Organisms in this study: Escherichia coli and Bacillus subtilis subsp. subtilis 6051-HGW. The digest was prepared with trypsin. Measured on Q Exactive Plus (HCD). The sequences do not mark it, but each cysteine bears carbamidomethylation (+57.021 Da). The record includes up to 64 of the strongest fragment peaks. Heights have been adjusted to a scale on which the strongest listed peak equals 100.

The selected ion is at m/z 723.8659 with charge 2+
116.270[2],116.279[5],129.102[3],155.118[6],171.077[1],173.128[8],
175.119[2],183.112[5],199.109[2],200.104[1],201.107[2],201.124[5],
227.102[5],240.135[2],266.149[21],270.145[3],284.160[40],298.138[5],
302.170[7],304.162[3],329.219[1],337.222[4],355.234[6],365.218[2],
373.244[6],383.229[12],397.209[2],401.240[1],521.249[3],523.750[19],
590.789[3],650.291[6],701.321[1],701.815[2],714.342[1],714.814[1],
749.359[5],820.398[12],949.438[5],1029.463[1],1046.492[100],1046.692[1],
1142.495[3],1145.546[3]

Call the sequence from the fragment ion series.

The precursor sits at m/z 723.8659 with charge 2+, so the neutral mass is 1445.717 Da.

Beginning at water plus a proton (19.018), read the y ions from the C-terminus:
y1 175.119: +156.101 = R
y? 521.249: +346.130 = an unread stretch
y? 650.291: +129.042 = E
y? 749.359: +99.068 = V
y? 820.398: +71.039 = A
y? 949.438: +129.040 = E
y? 1046.492: +97.054 = P
The gap from the last y ion to the whole peptide (MH+) is 400.23, which corresponds to an unread stretch

b series, N-terminal end first, starting from the mass of a proton (1.007):
b2 201.124: +200.117 = perhaps L/I + S, or T + V (order unknown)
b3 302.170: +101.046 = T
b4 401.240: +99.070 = V

Sequence with mass gaps: <200.117>TVPEAVE<346.130>R.

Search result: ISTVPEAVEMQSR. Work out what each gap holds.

IS weighs 200.116, for the gap of 200.117.
MQS weighs 346.131, for the gap of 346.130.
The peptide's calculated mass is 1445.718 Da.

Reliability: very high, 99%
Annotation:
173.128  a2
175.119  y1
183.112  b2-H2O
199.109  int PE-CO
201.124  b2
227.102  int PE
284.160  b3-H2O
298.138  int PEA
302.170  b3
373.244  a4
383.229  b4-H2O
397.209  int VPEA
401.240  b4
521.249  y4
523.750  y9(2+)
650.291  y5
749.359  y6
820.398  y7
949.438  y8
1029.463  y9-NH3
1046.492  y9